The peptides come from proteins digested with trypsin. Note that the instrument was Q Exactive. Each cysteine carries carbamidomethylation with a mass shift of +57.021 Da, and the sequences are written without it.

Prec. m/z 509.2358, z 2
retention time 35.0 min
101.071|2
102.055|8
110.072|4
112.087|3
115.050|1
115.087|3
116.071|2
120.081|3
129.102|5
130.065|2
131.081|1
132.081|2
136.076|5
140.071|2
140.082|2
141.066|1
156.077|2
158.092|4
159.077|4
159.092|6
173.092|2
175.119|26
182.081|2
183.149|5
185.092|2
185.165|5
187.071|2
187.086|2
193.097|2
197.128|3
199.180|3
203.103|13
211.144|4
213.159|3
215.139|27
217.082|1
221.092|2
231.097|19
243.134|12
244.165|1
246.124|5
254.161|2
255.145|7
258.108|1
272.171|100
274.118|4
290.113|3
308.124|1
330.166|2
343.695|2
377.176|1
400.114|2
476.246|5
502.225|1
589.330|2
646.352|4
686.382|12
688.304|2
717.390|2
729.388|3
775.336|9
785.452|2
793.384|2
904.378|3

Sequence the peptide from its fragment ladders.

Precursor m/z 509.2358, charge 2+, neutral mass 1016.457 Da.

y fragments, read from the C-terminus, starting with one water and one proton (19.018):
y1 175.119: +156.101 = R
y2 272.171: +97.052 = P
y4 502.225: +230.054 = perhaps D + D
y5 688.304: +186.079 = W
y6 775.336: +87.032 = S
y7 904.378: +129.042 = E
Taking the last y ion from MH+ leaves 113.09 = L/I

b series, read from the N-terminus, starting from a proton (1.007):
b2 243.134: +242.127 = a gap that fits E + L/I, or K + N (order open)
b3 330.166: +87.032 = S

Putting the steps together: LESW(230.054 Da)PR. This is not a full sequence. L = Leu or Ile.

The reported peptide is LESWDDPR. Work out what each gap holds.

230.054 Da is DD, whose residues add up to 230.054.
Calculated mass 1016.456 Da; observed 1016.457 Da.

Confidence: very high, 99%
Marked peaks: 102.055 (Imm-E); 112.087 (Imm-R-NH3); 158.092 (y1-NH3); 159.092 (Imm-W); 175.119 (y1); 215.139 (a2); 217.082 (int(ES)); 243.134 (b2); 246.124 (int(SW-CO)); 254.161 (y2-H2O); 255.145 (y2-NH3); 272.171 (y2); 274.118 (int(SW)); 330.166 (b3); 502.225 (y4); 688.304 (y5); 775.336 (y6); 904.378 (y7)